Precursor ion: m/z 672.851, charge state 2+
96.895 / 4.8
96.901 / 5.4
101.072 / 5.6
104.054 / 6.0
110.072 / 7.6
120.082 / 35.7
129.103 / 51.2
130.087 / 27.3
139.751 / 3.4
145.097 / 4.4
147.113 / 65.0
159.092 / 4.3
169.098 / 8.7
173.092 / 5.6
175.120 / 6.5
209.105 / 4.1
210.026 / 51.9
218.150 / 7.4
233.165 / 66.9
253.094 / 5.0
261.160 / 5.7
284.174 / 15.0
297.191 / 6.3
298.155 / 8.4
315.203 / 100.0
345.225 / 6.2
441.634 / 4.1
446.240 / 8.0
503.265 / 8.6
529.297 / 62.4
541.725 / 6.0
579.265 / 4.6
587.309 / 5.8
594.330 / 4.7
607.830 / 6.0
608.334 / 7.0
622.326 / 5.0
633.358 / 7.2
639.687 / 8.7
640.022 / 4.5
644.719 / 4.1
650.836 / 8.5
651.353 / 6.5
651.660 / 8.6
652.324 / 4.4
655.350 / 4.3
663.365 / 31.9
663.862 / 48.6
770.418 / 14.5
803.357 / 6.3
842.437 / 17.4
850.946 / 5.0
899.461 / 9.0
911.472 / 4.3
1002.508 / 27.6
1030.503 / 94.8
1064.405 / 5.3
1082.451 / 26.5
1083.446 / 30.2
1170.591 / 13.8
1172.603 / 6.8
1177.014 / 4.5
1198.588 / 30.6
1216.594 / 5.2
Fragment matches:
- y1 +K, 147.113
- y2 +A, 218.150
- y3 +P, 315.203
- y4 +M, 446.240
- y5 +G, 503.265
- y10 2+, 529.297
- y11 +D, 1172.603
- y12 2+ +A, 622.326
- b2 +TA, 173.092
- b8, 842.437
- b9 +G, 899.461
- b10 +M, 1030.503
- b12 +PA, 1198.588
- y1-H2O, 129.103
- y1-NH3, 130.087
- y3-H2O, 297.191
- a2, 145.097
- a10, 1002.508
- a12, 1170.591
- internal PA, 169.098
- imm. M, 104.054
Peptide call: TADGERLVGMPAK
Certainty: very strong, 99%
Modified residues: none; Elemental formula: C56H97N17O19S; Calculated monoisotopic mass: 1343.6867 Da; Intensity explained: 52%; Bonds covered: 8 of 12; Protein match: Stress-70 protein, mitochondrial (Hspa9, P38647); Position in protein: 94-106; Organism: Mus musculus; Termini: one end was not made by the enzyme

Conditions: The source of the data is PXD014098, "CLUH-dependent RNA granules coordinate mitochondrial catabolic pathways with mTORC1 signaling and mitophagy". Sample organism: Mus musculus. Recorded for this sample: material: primary hepatocytes; genotype: liver-specific Cluh knockout. The proteins underwent trypsin digestion. Acquisition details: instrument Q Exactive, fragmentation HCD.